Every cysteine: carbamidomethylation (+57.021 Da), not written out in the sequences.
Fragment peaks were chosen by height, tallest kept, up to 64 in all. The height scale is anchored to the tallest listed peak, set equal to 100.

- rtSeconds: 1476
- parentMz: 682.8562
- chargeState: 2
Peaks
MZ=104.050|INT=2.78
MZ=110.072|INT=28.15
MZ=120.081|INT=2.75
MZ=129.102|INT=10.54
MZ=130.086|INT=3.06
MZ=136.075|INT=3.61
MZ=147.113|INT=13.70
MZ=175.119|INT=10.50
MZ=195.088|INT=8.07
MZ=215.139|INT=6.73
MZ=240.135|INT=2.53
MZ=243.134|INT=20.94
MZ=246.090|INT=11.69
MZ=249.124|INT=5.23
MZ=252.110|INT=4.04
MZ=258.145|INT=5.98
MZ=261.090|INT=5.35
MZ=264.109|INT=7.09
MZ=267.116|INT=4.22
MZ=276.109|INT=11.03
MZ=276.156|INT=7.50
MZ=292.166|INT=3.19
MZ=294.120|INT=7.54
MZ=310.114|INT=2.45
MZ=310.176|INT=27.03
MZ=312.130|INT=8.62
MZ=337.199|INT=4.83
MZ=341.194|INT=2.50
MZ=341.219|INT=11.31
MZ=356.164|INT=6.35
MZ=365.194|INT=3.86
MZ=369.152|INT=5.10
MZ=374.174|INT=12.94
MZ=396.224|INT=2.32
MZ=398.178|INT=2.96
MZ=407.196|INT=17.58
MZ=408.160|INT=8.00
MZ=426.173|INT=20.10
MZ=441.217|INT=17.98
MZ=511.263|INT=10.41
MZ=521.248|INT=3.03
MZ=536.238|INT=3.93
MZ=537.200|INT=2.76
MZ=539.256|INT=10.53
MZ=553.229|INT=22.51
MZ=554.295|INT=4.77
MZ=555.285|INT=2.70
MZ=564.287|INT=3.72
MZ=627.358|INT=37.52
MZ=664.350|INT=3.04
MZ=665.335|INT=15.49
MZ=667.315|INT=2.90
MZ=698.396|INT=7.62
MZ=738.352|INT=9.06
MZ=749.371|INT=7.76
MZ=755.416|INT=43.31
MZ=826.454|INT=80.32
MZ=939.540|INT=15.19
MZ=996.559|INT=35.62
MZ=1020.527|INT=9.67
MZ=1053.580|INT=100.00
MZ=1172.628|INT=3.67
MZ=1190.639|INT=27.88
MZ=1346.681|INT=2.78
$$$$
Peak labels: 1053.580 y13, 826.454 y10, 755.416 y9, 627.358 y7, 996.559 y12, 110.072 imm. H, 1190.639 y14, 426.173 b5, 939.540 y11, 539.256 b6, 175.119 y1, 511.263 a6, 738.352 b9, 312.130 b3, 195.088 HG internal, 408.160 b5-H2O, 698.396 y8, 294.120 b3-H2O, 369.152 b4, 252.110 HGG internal, 365.194 HGGI internal, 521.248 b6-H2O, 398.178 a5, 667.315 b8, 396.224 PGAAV internal
Candidates:
1) SSHGGIAGAPGAAVGR (confidence 0.99)
Theoretical neutral mass: 1363.6957 Da; Intensity explained: 61%; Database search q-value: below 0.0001; Order not fixed by the main ion series: P10-G15

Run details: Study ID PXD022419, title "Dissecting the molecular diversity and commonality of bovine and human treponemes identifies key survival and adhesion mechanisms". Sample conditions: organism: Treponema phagedenis; material: cell pellet. Digested with trypsin. Tandem mass spectra were obtained on Q Exactive.